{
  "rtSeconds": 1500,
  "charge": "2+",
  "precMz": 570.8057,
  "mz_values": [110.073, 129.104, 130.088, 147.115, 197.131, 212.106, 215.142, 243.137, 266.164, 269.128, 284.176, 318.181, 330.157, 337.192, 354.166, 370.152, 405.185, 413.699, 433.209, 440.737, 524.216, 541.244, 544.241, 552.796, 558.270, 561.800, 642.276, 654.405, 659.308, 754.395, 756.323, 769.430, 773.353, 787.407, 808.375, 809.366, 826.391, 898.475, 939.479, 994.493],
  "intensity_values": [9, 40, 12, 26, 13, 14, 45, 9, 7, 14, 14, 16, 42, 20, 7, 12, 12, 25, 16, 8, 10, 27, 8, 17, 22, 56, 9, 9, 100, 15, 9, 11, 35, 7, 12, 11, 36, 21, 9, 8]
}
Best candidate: EIEDKIEHK
Chance of being right: 99%
Modifications: none
Chemical formula: C49H81N13O18
Cleavages seen: 5 of 8
Order taken from the database: E1-I2, K5-E7
Fragment assignments: 110.073 H immonium | 129.104 y1-H2O | 130.088 y1-NH3 | 147.115 y1 | 215.142 a2 | 243.137 b2 | 266.164 y2-H2O | 284.176 y2 | 440.737 y7-H2O^2 | 561.800 precursor-H2O^2 | 654.405 y5 | 769.430 y6 | 898.475 y7 | 994.493 b8

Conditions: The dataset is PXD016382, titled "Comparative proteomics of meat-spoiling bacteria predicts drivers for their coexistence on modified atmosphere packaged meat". The sample was digested using trypsin. Instrument: Q Exactive HF-X (fragmentation by HCD).